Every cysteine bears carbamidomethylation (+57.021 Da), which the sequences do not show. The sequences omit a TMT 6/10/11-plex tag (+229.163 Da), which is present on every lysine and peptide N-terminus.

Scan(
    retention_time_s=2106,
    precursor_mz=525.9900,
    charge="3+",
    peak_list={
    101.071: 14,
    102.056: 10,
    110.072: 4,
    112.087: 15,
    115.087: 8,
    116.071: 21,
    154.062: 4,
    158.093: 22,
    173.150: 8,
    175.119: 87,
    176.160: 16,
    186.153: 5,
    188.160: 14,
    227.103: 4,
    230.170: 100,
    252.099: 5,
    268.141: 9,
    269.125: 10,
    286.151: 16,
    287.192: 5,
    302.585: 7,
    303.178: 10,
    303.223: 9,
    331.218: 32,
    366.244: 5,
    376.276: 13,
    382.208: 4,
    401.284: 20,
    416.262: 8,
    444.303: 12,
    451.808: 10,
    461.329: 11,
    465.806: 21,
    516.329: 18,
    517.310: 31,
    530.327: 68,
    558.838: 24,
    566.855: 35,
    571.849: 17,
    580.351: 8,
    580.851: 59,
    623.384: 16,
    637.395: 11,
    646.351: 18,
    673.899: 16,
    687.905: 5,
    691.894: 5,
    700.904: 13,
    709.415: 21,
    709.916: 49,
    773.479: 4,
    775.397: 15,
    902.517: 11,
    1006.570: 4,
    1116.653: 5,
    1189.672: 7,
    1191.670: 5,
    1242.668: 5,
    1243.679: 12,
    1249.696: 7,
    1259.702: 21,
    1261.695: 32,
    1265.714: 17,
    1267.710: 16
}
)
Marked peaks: y1 = 175.119, y2 = 303.178, y3 = 416.262, y4 = 517.310, y5 = 646.351, y6 = 775.397, b1 = 331.218, b2 = 444.303, b3(2+) = 401.284, b4(2+) = 465.806, b5(2+) = 530.327, b6(2+) = 580.851, b7(2+) = 637.395, y1-NH3 = 158.093, y2-NH3 = 286.151, b6-H2O(2+) = 571.849, a1 = 303.223, Q immonium = 101.071, E immonium = 102.056, R-NH3 immonium = 112.087, intact tag = 230.170
Match: TLKEETLQR 0.99
Modified residues: only the fixed ones
Bond coverage: 8 of 8
Precursor neutral mass: 1574.948 Da

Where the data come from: Sample species: Mus musculus. The sample: material: skeletal muscle. Digested with trypsin. Spectrometer: Q Exactive HF.